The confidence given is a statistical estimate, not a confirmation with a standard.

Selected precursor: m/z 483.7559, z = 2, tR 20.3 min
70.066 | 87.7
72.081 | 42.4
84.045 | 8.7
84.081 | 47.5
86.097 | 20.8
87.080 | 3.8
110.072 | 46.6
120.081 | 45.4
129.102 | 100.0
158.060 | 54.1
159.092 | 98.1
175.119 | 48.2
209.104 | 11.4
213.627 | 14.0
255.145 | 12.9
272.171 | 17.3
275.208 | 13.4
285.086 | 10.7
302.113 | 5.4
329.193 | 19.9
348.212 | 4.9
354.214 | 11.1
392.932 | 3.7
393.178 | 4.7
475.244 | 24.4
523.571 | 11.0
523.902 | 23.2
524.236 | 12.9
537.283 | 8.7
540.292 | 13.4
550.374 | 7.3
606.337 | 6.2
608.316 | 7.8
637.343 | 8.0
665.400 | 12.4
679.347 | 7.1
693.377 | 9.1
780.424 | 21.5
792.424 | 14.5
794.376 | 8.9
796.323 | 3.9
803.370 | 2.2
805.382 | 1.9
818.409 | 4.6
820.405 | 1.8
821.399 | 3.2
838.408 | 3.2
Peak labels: y1-18 (129.10) | W immonium (159.09) | K-17 immonium (84.08) | F immonium (120.08) | precursor-17^2 (475.24) | y6 (780.42) | y2 (275.21) | y5 (665.40) | y4 (550.37) | b2 (302.11) | b6-17 (803.37) | b6 (820.41)
Plausible peptides: {"WDDFKKK": 0.98}
Precursor mass error: +0.2 ppm; Explained intensity: 40%; Backbone bonds with an ion: 5 of 6; Protein: Pumilio homolog 3 (Pum3, Q8BKS9); Protein positions: 109-115

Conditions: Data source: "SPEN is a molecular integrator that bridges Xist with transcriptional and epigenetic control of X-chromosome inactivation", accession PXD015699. organism=Mus musculus. Experimental condition: material: nuclear extract; extract: GFP-trap immunoprecipitate. The digesting enzyme was trypsin. The peptide ions were fragmented by HCD; the mass spectrometer was Q Exactive HF-X.